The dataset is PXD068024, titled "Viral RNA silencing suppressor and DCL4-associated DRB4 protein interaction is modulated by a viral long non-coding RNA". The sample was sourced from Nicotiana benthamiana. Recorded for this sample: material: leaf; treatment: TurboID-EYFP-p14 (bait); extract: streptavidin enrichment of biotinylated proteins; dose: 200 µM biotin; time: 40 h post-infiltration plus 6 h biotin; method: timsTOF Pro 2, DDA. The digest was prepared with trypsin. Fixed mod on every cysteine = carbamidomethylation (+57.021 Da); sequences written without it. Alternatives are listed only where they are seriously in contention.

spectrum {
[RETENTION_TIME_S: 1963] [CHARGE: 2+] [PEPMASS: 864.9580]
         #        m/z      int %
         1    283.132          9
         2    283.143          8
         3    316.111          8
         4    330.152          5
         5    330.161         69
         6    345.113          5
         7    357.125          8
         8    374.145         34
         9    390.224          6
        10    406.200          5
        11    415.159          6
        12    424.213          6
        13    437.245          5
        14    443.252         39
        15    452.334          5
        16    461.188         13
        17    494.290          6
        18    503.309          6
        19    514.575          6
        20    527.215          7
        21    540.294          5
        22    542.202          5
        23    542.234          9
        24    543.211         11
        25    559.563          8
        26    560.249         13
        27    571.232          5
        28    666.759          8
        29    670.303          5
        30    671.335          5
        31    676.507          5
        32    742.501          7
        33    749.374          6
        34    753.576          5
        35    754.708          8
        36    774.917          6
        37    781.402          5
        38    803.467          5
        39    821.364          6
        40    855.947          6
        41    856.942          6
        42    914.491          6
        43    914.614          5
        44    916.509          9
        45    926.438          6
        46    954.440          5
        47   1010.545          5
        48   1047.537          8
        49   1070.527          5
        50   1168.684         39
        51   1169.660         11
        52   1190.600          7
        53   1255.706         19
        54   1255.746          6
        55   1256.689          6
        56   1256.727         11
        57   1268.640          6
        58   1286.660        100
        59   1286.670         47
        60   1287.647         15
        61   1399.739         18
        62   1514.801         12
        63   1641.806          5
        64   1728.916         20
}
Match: TIDLPAADEVSNLGVSK 90%
Mods: none
Chemical formula: C74H125N19O28
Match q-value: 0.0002
Measured neutral mass: 1727.901 Da
Ion assignments: 503.309: y5 | 803.467: y8 +VSN | 1047.537: y10 +DE | 1286.660: y13 +PAA | 1399.739: y14 +L | 330.161: b3 +TID | 443.252: b4 +L | 540.294: b5 +P | 926.438: b9 | 914.491: y9-H2O | 1268.640: y13-H2O | 749.374: y15-NH3++ | 855.947: precursor-H2O++ | 316.111: internal-ADE